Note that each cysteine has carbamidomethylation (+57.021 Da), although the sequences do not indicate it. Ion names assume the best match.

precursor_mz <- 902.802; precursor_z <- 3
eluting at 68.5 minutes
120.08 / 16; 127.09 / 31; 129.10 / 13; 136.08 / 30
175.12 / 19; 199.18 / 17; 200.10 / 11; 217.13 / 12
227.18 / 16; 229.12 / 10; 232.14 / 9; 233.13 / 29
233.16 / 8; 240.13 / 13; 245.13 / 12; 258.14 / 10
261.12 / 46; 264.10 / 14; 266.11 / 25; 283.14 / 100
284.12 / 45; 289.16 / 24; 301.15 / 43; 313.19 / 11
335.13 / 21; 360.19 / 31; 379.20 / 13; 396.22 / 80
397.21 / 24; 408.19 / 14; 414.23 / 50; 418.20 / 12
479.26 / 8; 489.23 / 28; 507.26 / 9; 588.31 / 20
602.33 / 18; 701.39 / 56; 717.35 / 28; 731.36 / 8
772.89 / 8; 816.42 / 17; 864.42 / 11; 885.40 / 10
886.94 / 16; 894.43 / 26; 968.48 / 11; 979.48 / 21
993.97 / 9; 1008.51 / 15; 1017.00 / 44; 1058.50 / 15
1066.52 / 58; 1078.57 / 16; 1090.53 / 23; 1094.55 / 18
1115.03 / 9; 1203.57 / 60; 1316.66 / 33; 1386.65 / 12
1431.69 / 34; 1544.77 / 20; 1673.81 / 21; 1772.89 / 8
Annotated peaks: 120.08 = Imm-F, 136.08 = Imm-Y, 175.12 = y1, 199.18 = int LI-CO, 217.13 = int FP-CO, 227.18 = int LI, 229.12 = int VE, 233.13 = int PY-CO, 245.13 = int FP, 261.12 = int PY, 283.14 = b2-H2O, 284.12 = b2-NH3, 289.16 = y2, 301.15 = b2, 360.19 = int PYV, 396.22 = b3-H2O, 397.21 = b3-NH3, 408.19 = int FPY, 414.23 = b3, 418.20 = y3, 479.26 = int LDLH, 489.23 = int PYVE, 507.26 = int FPYV, 588.31 = y5, 701.39 = y6, 717.35 = int PYVELD, 772.89 = y13++, 816.42 = y7, 886.94 = y15++, 968.48 = y16++, 979.48 = y8, 1017.00 = y17++, 1066.52 = y9, 1090.53 = y18++, 1203.57 = y10, 1316.66 = y11, 1431.69 = y12, 1544.77 = y13, 1673.81 = y14, 1772.89 = y15
Interpretation: [Carbamyl]-EKLIFPYVELDLHSYDLGIENR (confident, 98%)
Modifications: carbamylation on the N-terminus; Matched intensity: 77%; Backbone bonds with an ion: 19 of 21; From protein: Isocitrate dehydrogenase [NADP] cytoplasmic (IDH1, O75874); Protein's organism: Homo sapiens; Stretches of unproven order: E1-K2, G18-I19

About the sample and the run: The biological source of the sample is Homo sapiens. Sample conditions: clinical group: histologically normal; time: fetal; material: testis; extract: basic reversed-phase peptide fractionation; method: basic reversed-phase fractionation, LTQ Orbitrap Elite; fraction: 23. Protein cleavage by trypsin. Fragmented by HCD.